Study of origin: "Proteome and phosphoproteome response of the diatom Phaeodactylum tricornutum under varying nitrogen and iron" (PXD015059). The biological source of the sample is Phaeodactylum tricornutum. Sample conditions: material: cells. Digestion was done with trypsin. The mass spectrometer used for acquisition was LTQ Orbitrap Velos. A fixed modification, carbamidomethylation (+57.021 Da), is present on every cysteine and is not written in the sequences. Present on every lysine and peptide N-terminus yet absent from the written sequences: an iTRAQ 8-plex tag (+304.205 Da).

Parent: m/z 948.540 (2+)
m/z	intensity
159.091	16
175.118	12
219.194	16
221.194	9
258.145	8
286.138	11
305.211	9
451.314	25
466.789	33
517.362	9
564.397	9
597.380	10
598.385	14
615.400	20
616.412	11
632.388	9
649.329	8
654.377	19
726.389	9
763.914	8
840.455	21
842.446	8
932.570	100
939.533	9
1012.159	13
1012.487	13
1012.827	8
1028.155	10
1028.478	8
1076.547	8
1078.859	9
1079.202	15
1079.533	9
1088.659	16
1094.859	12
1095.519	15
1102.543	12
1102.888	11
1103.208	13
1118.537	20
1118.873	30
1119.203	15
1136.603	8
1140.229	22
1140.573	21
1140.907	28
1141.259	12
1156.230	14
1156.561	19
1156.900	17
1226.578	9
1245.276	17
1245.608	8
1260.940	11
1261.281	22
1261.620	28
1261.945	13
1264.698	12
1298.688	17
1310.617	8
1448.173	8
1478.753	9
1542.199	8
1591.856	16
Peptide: LVDYFLQDFK, 90%
Modified residues: only the fixed ones
Monoisotopic mass: 1895.0654 Da
Matched intensity: 10%
Bonds covered: 4 of 9
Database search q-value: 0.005
From protein: Protein heat shock protein Hsp70 (HSP70A, B7FQ84)
Position in protein: 238-247
Protein's organism: Phaeodactylum tricornutum
Neutral mass: 1895.065 Da
Order not fixed by the main ion series: L1-V2, Y4-D8
Matched peaks: 451.314 [y(1)], 598.385 [y(2)], 517.362 [b(2)], 632.388 [b(3)], 1298.688 [b(8)], 939.533 [precursor-H2O 2+], 305.211 [cleaved tag]